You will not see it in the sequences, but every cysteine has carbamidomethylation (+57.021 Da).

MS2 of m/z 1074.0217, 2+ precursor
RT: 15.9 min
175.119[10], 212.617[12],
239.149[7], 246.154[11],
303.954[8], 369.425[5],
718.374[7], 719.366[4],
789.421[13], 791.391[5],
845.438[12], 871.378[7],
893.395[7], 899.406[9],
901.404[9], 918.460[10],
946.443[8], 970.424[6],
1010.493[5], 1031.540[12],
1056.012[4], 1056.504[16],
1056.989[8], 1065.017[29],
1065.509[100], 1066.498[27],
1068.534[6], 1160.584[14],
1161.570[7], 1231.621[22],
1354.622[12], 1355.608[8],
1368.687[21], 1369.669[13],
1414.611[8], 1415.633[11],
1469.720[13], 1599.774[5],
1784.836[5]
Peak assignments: y1+ +R at 175.119, y2+ +A at 246.154, y6+ at 718.374, y7+ +A at 789.421, y8+ +E at 918.460, y9+ +L at 1031.540, y10+ +E at 1160.584, y11+ +A at 1231.621, y12+ +H at 1368.687, y13+ +T at 1469.720, y14-NH3++ at 791.391, b2-H2O+ at 239.149, b8-NH3+ at 970.424, p-H2O++ at 1065.017, p-NH3++ at 1065.509
Candidates, best first:
1. QKYEETHAELEASQKEAR 99%
Formula: C90H143N27O34; Error: -0.1 ppm; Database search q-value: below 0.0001; Protein match: Myosin-2 (Myh2, G3UW82); Protein's organism: Mus musculus

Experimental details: Biological source: Mus musculus. Protease: trypsin. How were the spectra acquired? On Q Exactive HF, using HCD.